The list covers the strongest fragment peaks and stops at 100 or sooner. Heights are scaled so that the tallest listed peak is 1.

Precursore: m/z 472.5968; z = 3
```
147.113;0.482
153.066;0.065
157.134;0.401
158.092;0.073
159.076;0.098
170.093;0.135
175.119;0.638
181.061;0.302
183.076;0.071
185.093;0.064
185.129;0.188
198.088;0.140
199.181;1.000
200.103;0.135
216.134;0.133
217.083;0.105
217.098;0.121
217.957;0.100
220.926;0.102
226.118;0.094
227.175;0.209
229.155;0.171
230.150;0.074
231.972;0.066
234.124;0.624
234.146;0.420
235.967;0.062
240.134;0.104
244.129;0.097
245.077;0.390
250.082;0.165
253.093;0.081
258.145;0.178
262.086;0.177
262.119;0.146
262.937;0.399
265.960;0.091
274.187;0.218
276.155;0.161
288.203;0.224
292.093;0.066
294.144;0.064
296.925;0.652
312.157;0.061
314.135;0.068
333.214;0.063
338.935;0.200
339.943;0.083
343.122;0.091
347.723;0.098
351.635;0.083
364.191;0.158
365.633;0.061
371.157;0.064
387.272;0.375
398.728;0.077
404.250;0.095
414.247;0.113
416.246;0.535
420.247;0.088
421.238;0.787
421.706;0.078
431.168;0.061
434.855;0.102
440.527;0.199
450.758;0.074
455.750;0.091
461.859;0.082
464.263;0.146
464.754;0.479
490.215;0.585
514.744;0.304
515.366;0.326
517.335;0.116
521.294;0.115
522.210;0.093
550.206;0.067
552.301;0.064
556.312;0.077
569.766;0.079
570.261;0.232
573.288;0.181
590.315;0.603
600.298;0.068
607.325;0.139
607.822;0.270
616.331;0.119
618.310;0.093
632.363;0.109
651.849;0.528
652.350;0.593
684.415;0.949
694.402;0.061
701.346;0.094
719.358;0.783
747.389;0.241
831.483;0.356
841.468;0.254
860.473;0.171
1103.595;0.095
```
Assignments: y1 at 147.113, y2 at 276.155, y3 at 404.250, y4 at 517.335, y5 at 632.363, y6 at 747.389, y7 at 860.473, y9 at 1103.595, y9(2+) at 552.301, y10(2+) at 616.331, y11(2+) at 651.849, b2 at 185.129, b5 at 556.312, y2-H2O at 258.145, y10-H2O(2+) at 607.325, y10-NH3(2+) at 607.822, a2 at 157.134, y11(2+) 13C at 652.350
Matches:
  IAQDKLN[Deamidated]DIKEK (99%)
Mods: deamidation on N7
Chemical formula: C61H106N16O22
Precursor error: +1.3 ppm
Explained intensity: 19%
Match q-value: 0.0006
Taxon: Homo sapiens
Neutral mass: 1414.769 Da
Order taken from the database: D4-K5

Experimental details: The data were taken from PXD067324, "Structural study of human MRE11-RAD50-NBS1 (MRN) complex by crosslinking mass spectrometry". The sample was sourced from Homo sapiens. Sample details: material: purified recombinant MRN complex with ATM and DNA; strain: Expi293F (expression host); treatment: BS3 crosslinking with 80 bp dsDNA, ATP and ATM; extract: in-gel trypsin digest. The protease here was trypsin. Instrument of acquisition: Orbitrap Exploris 480. Fragment peaks have been charge-reduced to 1+ wherever their charge could be determined.